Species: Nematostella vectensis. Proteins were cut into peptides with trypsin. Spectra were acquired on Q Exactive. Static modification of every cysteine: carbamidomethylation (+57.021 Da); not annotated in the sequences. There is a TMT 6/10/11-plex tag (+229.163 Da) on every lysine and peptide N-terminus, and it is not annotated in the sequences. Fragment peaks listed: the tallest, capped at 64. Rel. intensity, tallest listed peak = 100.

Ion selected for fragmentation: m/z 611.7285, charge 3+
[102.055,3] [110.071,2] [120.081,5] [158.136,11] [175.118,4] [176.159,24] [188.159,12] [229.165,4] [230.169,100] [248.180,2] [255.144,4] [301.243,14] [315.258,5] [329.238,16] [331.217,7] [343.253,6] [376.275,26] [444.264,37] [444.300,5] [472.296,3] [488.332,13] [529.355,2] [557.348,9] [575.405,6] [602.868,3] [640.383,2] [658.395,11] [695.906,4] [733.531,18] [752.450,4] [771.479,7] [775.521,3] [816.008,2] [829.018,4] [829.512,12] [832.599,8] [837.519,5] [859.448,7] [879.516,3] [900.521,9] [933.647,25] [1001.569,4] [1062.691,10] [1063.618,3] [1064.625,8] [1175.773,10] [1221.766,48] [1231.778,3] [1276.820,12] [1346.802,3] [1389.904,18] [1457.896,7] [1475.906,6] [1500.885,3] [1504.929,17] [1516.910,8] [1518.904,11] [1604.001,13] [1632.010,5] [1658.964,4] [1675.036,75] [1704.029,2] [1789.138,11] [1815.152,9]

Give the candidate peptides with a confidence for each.
VDLTLETVKK (prob. 99%)

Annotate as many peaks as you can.
102.055: immonium E, 230.169: tag ion, 301.243: a1, 329.238: b1, 376.275: y1, 444.264: b2, 529.355: a3, 557.348: b3, 640.383: b4-H2O, 658.395: b4, 733.531: y2, 771.479: b5, 832.599: y3, 900.521: b6, 933.647: y4, 1001.569: b7, 1062.691: y5, 1175.773: y6, 1276.820: y7, 1389.904: y8, 1457.896: b9, 1504.929: y9

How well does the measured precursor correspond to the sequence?
m/z calculated: 611.7270. Resulting error: +2.5 ppm.